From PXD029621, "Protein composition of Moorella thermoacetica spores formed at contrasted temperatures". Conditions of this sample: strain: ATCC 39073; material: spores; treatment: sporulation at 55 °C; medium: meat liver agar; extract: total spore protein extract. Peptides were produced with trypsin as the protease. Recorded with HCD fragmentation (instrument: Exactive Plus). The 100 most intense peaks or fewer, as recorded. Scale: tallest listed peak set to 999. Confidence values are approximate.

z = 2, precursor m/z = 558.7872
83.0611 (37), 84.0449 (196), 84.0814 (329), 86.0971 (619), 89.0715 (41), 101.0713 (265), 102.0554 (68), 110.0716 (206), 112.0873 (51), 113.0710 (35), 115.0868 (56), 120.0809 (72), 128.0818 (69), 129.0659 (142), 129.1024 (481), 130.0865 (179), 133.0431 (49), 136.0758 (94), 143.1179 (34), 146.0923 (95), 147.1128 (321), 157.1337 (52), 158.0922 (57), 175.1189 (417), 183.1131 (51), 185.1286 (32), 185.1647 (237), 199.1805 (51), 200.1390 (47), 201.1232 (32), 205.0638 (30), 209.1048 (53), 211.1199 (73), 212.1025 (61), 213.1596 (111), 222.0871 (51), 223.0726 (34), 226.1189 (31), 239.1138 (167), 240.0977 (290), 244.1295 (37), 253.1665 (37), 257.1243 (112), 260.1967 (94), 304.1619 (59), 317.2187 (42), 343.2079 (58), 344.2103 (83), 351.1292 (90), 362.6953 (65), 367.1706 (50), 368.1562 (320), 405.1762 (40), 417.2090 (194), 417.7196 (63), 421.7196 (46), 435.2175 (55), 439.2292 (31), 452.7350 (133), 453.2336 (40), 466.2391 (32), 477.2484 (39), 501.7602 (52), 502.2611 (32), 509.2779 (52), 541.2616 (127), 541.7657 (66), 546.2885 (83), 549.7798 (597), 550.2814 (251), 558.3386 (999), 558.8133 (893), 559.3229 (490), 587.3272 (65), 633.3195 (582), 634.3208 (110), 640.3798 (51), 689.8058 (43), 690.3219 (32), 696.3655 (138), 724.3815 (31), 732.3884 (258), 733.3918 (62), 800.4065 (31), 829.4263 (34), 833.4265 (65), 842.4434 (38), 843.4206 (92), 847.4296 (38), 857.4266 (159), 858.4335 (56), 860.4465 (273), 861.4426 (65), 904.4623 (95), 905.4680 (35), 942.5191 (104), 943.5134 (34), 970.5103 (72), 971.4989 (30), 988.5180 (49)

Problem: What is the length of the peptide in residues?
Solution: Peptide length = 9 residues.

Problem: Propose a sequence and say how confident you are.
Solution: {"QQQVSELER": "99%"}

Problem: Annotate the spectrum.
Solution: 84.0449 immonium E-H2O | 86.0971 immonium L/I | 101.0713 a1+ | 102.0554 immonium E | 112.0873 immonium R-NH3 | 158.0922 y1-NH3+ | 175.1189 y1+ | 239.1138 b2-H2O+ | 240.0977 b2-NH3+ | 257.1243 b2+ | 304.1619 y2+ | 367.1706 b3-H2O+ | 368.1562 b3-NH3+ | 421.7196 y7-H2O++ | 466.2391 b4-H2O+ | 546.2885 y4+ | 549.7798 p-H2O++ | 550.2814 p-H2O++ isotope | 633.3195 y5+ | 634.3208 y5+ isotope | 732.3884 y6+ | 733.3918 y6+ isotope | 842.4434 y7-H2O+ | 843.4206 y7-NH3+ | 860.4465 y7+ | 861.4426 y7+ isotope